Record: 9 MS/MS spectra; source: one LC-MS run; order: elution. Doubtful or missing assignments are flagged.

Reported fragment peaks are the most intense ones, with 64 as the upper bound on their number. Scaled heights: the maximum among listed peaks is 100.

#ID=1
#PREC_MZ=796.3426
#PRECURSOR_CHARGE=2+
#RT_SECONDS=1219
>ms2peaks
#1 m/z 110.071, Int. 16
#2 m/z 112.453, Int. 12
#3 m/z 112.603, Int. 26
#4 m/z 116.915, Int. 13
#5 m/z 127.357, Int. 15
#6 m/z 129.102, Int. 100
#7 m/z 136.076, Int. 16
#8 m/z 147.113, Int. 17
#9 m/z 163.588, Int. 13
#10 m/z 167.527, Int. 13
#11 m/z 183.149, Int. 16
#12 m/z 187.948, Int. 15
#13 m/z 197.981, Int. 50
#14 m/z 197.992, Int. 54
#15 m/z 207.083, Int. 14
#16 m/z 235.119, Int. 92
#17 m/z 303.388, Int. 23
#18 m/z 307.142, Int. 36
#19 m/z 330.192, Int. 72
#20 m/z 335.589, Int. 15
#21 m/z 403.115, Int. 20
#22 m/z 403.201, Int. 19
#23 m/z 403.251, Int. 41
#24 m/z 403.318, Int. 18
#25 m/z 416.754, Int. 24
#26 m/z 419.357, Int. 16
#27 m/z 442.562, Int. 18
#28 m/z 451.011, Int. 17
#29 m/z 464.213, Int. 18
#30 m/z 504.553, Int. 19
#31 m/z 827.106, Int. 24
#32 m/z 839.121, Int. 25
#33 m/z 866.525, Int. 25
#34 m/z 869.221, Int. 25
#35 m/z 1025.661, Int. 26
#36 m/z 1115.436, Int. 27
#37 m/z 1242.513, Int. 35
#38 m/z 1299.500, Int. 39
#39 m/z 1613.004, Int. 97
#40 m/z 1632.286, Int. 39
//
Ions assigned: y1 at 147.113, y2 at 307.142, y9 at 1115.436, y1-H2O at 129.102, immonium Y at 136.076
Rank 1: KVTM[Oxidation]NDDAEYTC[Carbamidomethyl]K at M+1 [80%]

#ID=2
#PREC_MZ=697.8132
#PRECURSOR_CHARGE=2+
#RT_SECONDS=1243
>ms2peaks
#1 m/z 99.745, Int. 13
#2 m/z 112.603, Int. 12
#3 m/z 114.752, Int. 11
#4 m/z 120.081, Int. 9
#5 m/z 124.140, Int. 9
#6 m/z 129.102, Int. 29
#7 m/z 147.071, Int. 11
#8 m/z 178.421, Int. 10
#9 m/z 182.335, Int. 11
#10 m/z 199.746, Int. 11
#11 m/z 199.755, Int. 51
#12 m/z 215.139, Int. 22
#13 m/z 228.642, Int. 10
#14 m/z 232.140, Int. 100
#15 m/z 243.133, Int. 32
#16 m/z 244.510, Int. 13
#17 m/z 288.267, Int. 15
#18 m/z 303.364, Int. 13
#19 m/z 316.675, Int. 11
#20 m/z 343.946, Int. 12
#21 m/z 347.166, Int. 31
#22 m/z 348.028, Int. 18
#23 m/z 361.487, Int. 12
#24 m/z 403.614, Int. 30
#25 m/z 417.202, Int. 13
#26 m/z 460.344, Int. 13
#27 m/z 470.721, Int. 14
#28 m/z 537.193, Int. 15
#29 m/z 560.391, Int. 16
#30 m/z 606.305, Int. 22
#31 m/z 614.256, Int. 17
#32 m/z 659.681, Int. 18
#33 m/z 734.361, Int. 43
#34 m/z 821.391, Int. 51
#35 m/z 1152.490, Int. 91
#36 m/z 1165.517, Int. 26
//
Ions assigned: y2 at 232.140, y3 at 347.166, y5 at 606.305, y7 at 734.361, y8 at 821.391, y11 at 1152.490, b2 at 243.133, a2 at 215.139
Rank 1: LEDSESGAMKN[Deamidated]GR [99%]
Mods: deamidation on N11 | Error: -1.8 ppm | Intensity explained: 47% | Residues whose order the peaks leave open: L1-E2, D3-E5, G7-A8, M9-K10, G12-R13

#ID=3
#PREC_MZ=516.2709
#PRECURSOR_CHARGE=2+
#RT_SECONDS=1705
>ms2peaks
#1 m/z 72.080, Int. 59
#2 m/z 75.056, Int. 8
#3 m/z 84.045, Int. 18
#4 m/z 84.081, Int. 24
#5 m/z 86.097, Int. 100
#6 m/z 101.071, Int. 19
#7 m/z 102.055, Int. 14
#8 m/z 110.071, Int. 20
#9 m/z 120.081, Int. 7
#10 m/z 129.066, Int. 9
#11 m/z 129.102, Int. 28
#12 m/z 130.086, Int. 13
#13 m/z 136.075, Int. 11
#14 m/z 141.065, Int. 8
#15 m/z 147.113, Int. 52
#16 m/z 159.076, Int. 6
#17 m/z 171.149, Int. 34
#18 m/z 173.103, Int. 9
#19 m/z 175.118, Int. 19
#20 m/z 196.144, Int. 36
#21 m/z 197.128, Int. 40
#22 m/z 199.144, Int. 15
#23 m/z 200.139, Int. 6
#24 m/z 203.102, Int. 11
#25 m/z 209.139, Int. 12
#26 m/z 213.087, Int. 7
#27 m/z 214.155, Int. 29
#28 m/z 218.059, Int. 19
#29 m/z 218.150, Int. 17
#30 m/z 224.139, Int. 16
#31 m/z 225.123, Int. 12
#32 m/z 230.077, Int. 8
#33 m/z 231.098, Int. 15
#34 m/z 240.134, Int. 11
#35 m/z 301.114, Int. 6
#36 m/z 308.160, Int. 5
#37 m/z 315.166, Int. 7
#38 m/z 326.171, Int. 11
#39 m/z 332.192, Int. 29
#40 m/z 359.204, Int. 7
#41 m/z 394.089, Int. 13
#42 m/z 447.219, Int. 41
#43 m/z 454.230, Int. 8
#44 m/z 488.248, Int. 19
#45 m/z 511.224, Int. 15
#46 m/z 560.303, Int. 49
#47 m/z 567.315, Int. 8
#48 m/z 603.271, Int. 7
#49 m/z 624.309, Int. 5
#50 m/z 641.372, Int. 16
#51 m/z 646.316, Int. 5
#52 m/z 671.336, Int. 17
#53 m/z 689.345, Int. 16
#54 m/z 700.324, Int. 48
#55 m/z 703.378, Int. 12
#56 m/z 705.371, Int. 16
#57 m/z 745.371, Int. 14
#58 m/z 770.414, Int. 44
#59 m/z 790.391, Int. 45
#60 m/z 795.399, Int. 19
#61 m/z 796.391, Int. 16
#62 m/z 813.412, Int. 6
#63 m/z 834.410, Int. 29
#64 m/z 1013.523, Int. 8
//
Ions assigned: y1 at 147.113, y2 at 218.150, y3 at 332.192, y4 at 447.219, y5 at 560.303, y6 at 689.345, y7 at 790.391, y1-H2O at 129.102, y1-NH3 at 130.086, y2-H2O at 200.139, y3-NH3 at 315.166, y6-H2O at 671.336, b2-H2O at 224.139, b2-NH3 at 225.123, b3-NH3 at 326.171, b4-H2O at 454.230, b5-H2O at 567.315, a1 at 101.071, a2 at 214.155, int(TE-CO) at 203.102, int(TE-H2O) at 213.087, int(N[Deamidated]N) at 230.077, int(TE) at 231.098, int(N[Deamidated]NA) at 301.114, immonium E-H2O at 84.045, immonium K-NH3 at 84.081, immonium L/I at 86.097, immonium E at 102.055
Rank 1: QLTELN[Deamidated]NAK [95%]
Mods: deamidation on N6 | Error: -2.2 ppm | Intensity explained: 50% | Residues whose order the peaks leave open: Q1-L2

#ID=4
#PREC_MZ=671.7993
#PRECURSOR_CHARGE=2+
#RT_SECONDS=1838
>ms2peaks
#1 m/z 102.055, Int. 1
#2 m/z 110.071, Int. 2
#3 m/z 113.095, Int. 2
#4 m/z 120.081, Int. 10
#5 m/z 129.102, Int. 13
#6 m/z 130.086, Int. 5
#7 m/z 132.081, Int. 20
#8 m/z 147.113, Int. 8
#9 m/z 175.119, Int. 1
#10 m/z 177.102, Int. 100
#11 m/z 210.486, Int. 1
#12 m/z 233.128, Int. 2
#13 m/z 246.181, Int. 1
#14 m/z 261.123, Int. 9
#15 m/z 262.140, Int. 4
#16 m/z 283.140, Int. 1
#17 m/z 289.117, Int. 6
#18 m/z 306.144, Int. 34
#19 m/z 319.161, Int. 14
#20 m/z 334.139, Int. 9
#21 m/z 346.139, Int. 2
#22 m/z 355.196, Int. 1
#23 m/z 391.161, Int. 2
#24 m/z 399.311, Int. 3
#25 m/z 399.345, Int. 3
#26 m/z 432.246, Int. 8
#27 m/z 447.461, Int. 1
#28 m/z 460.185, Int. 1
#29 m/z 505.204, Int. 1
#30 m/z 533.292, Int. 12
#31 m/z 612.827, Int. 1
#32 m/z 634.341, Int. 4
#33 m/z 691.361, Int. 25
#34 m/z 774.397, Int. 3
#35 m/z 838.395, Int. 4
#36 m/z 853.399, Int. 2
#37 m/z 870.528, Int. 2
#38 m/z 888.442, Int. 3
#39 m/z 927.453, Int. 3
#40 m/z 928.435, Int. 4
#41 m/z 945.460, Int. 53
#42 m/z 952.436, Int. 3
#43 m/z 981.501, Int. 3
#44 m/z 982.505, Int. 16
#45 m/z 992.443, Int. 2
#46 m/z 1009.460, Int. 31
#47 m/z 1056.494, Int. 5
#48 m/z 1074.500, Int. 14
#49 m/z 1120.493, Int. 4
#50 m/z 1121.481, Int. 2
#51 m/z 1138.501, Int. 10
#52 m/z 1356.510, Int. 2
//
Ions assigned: y1 at 147.113, y2 at 262.140, y3 at 319.161, y4 at 432.246, y5 at 533.292, y6 at 634.341, y7 at 691.361, y8 at 838.395, y9 at 952.436, y10 at 1009.460, y11 at 1138.501, b2 at 334.139, b3 at 391.161, b4 at 505.204, y1-H2O at 129.102, y1-NH3 at 130.086, y8-CH4SO at 774.397, y9-CH4SO at 888.442, y10-CH4SO at 945.460, y11-CH4SO at 1074.500, y11-H2O at 1120.493, y11-NH3 at 1121.481, a1 at 177.102, a2 at 306.144, immonium E at 102.055, immonium F at 120.081
Rank 1: [Carbamidomethyl]-FEGNM[Oxidation]GTTLGDK [85%]
Mods: carbamidomethylation on the N-terminus and oxidation on M5 | Error: -2.3 ppm | Intensity explained: 80% | Residues whose order the peaks leave open: none

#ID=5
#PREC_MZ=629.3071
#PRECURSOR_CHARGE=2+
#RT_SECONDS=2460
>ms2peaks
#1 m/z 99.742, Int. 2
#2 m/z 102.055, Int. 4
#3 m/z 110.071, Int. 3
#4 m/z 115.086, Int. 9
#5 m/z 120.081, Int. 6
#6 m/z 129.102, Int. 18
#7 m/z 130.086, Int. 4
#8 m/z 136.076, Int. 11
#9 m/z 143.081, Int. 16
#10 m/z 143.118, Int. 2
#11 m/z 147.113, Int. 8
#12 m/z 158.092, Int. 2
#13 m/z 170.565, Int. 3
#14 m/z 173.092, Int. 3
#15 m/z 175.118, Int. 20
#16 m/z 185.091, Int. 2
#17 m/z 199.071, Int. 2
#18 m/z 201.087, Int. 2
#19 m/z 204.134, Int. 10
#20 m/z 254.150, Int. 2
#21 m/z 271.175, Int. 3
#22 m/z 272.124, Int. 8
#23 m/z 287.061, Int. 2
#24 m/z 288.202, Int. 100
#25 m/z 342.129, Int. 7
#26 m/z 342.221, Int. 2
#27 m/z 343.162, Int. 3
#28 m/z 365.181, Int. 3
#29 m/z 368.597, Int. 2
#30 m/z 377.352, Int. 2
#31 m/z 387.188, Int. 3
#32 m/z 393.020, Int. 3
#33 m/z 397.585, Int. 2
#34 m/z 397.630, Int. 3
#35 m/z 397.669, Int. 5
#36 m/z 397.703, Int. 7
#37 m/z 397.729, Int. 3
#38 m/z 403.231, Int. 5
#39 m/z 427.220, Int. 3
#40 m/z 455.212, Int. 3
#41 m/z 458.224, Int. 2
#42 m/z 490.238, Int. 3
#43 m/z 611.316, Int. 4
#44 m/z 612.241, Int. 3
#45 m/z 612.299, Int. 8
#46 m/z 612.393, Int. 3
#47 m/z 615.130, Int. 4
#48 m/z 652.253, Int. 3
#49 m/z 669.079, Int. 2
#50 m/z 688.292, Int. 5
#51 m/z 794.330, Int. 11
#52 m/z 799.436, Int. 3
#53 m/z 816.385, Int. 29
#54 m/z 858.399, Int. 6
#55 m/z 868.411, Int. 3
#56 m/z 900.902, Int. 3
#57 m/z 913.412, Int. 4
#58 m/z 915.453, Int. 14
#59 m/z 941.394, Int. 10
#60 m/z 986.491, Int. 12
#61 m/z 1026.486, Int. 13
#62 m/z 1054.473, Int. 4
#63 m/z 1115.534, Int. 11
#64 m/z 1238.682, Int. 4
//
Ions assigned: y1 at 147.113, y2 at 204.134, y6++ at 365.181, y7 at 816.385, y8 at 915.453, y9 at 986.491, y10 at 1115.534, b2 at 143.081, b3 at 272.124, b4 at 343.162, b8 at 794.330, b9 at 941.394, b10 at 1054.473, y1-H2O at 129.102, y1-NH3 at 130.086, a2 at 115.086, a10 at 1026.486, int(EAVS) at 387.188, immonium E at 102.055, immonium F at 120.081
Rank 1: AAEAVSQDFIGK + a sodium ion in place of a proton (+21.982 Da) (site open) [90%]

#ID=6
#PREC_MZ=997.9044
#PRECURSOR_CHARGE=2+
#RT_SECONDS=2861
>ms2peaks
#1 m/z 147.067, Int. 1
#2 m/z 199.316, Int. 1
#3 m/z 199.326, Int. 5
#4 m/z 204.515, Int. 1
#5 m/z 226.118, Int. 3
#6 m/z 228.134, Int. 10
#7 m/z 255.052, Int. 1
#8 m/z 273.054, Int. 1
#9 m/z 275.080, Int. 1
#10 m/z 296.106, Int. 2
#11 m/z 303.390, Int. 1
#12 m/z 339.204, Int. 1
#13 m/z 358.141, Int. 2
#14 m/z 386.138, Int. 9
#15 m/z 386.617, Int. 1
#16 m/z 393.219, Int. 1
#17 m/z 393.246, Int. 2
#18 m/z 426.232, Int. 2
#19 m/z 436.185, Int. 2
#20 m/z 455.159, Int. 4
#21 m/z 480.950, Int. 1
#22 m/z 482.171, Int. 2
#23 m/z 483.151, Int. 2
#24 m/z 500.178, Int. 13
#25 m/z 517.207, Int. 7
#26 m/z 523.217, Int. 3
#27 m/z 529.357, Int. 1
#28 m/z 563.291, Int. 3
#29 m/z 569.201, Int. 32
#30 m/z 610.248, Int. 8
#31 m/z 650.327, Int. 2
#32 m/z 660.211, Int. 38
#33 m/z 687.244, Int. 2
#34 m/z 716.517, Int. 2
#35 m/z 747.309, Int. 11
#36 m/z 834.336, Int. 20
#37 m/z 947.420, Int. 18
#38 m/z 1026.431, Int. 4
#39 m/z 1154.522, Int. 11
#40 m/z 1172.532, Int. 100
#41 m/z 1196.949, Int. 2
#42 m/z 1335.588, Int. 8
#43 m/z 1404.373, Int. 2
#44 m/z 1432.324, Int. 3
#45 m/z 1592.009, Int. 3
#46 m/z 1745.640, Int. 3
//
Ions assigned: y3 at 436.185, y4 at 523.217, y5 at 610.248, y6 at 747.309, y7 at 834.336, y8 at 947.420, y10 at 1172.532, y11 at 1335.588, b2 at 273.054, b3 at 386.138, b4 at 500.178, b5 at 660.211, y10-H2O at 1154.522, b4-H2O at 482.171, b4-NH3 at 483.151, a3 at 358.141, int(PQ) at 226.118, int(LN) at 228.134, int(NC[Carbamidomethyl]) at 275.080, int(PQL) at 339.204, int(PQLS) at 426.232, int(ELNC[Carbamidomethyl]) at 517.207, int(PQLSH) at 563.291, int(PQLSHS) at 650.327
Rank 1: C[Pyro-carbamidomethyl]ELNC[Carbamidomethyl]YPQLSHSSC[Carbamidomethyl]EK [75%]

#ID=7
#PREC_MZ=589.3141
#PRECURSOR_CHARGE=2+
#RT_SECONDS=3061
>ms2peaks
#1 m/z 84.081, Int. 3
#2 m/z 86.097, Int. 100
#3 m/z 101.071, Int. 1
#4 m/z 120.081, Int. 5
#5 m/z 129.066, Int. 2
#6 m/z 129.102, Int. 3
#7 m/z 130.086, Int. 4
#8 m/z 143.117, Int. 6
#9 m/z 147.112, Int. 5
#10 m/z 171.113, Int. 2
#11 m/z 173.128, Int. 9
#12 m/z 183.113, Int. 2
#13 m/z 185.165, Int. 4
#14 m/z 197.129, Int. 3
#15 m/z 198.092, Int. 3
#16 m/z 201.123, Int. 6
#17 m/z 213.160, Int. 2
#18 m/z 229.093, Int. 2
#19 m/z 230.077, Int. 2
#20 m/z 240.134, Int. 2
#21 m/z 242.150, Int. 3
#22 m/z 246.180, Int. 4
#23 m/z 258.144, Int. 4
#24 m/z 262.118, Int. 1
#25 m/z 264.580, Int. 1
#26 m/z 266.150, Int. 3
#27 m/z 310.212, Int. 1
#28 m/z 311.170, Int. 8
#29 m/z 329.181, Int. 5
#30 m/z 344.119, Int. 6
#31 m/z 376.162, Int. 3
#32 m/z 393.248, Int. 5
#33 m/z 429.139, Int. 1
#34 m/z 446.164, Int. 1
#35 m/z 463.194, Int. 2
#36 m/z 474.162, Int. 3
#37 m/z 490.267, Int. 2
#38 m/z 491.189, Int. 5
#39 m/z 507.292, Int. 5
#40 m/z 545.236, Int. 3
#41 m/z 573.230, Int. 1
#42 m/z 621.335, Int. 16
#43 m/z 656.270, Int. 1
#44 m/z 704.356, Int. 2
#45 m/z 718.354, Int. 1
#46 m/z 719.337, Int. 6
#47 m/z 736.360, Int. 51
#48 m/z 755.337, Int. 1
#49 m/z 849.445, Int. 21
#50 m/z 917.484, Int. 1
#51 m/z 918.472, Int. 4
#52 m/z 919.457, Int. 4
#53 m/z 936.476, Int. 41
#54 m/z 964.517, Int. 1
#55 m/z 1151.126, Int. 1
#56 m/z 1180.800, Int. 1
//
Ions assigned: y1 at 147.112, y2 at 246.180, y3 at 393.248, y4 at 507.292, y5 at 621.335, y5++ at 311.170, y6 at 736.360, y7 at 849.445, y8 at 936.476, b2 at 129.066, b3 at 242.150, b4 at 329.181, y1-H2O at 129.102, y1-NH3 at 130.086, y4-NH3 at 490.267, y6-NH3 at 719.337, y8-H2O at 918.472, y8-NH3 at 919.457, a2 at 101.071, int(GI-CO) at 143.117, int(GI) at 171.113, int(IS-CO) at 173.128, int(IS-H2O) at 183.113, int(IS) at 201.123, int(NN) at 229.093, int(N[Deamidated]N) at 230.077, int(GIS-H2O) at 240.134, int(GIS) at 258.144, int(NF) at 262.118, int(N[Deamidated]NN) at 344.119, int(NNF) at 376.162, int(N[Deamidated]NNF) at 491.189, immonium K-NH3 at 84.081, immonium L/I at 86.097, immonium F at 120.081
Rank 1: AGISLN[Deamidated]NNFVK [80%]; else AGISLNN[Deamidated]NFVK [20%]
Same sequence; the site is what is uncertain.

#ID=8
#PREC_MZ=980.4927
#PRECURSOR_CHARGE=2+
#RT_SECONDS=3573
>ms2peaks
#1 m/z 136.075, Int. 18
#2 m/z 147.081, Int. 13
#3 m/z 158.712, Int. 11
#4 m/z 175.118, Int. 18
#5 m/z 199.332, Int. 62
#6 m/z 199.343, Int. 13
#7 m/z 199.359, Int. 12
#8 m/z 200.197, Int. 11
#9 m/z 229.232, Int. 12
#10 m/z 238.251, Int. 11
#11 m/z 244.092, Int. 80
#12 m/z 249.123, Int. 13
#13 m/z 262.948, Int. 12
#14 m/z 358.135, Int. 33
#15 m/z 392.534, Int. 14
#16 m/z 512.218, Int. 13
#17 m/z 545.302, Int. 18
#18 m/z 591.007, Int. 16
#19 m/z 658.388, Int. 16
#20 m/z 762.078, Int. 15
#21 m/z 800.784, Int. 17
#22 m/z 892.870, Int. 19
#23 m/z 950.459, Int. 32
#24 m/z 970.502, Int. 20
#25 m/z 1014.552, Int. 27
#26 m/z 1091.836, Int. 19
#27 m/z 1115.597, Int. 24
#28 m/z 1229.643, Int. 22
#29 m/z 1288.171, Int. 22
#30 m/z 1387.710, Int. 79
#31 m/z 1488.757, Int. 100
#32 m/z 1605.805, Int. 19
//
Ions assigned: y1 at 175.118, y4 at 545.302, y5 at 658.388, y8 at 1014.552, y10 at 1229.643, y12 at 1387.710, y13 at 1488.757, b2 at 244.092, b3 at 358.135
Rank 1: DQNITGTTNNELIQELR at M+1 [98%]
Mods: none | Intensity explained: 48% | Residues whose order the peaks leave open: D1-Q2, G6-T7, T8-N9, N10-L12, Q14-L16

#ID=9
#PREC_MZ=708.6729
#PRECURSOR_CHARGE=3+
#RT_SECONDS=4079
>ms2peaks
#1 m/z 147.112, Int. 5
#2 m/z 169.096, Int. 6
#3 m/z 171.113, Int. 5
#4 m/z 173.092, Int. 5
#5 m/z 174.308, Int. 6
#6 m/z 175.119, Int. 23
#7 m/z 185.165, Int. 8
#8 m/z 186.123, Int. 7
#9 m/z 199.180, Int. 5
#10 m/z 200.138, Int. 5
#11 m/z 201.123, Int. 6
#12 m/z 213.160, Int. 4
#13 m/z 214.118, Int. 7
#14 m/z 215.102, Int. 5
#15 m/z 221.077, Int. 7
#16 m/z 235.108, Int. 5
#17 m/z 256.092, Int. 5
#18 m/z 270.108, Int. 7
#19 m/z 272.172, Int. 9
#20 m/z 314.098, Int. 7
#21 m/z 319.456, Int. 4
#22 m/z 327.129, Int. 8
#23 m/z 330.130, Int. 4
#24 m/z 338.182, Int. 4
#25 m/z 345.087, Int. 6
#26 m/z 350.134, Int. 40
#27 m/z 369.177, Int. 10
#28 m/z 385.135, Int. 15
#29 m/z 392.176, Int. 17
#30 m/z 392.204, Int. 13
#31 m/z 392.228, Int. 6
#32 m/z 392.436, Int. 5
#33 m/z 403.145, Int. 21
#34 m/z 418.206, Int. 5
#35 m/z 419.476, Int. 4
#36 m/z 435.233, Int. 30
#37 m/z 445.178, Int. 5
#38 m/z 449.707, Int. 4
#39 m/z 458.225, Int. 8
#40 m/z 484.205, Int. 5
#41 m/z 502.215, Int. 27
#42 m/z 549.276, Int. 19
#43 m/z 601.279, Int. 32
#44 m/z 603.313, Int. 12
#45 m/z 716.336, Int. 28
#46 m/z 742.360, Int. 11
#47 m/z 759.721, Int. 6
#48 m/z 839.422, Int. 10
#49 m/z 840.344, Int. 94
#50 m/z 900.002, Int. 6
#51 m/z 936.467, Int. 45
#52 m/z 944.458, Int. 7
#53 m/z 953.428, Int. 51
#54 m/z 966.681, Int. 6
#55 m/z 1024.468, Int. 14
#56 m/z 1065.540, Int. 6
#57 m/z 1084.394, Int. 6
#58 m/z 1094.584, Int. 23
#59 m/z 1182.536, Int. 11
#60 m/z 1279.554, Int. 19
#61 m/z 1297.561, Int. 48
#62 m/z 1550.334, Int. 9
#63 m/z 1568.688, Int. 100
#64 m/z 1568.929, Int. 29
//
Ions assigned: y1 at 175.119, y2 at 338.182, y3 at 435.233, y4 at 549.276, y6 at 840.344, y7 at 953.428, y8 at 1024.468, y10 at 1182.536, y11 at 1297.561, b2 at 215.102, b3 at 330.130, b5 at 502.215, b6 at 601.279, y3-NH3 at 418.206, y11-H2O at 1279.554, b5-H2O at 484.205, int(AV) at 171.113, int(TA) at 173.092, int(VI-CO) at 185.165, int(VI) at 213.160, int(DDTA) at 403.145
Rank 1: VDDTAVIIN[Deamidated]GTALMC[Carbamidomethyl]NPYR [90%]
Mods: deamidation on N9 and carbamidomethylation on C15 | Error: -2.8 ppm | Intensity explained: 45% | Residues whose order the peaks leave open: V1-D2, T4-A5, G10-T11, M14-C15

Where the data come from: The specimen is from Schistosoma mansoni. Conditions of this sample: material: esophageal fragment of adult worm; time: adult, 45 days after mouse infection. Digestion of the proteins employed trypsin. Instrument used: Q Exactive HF.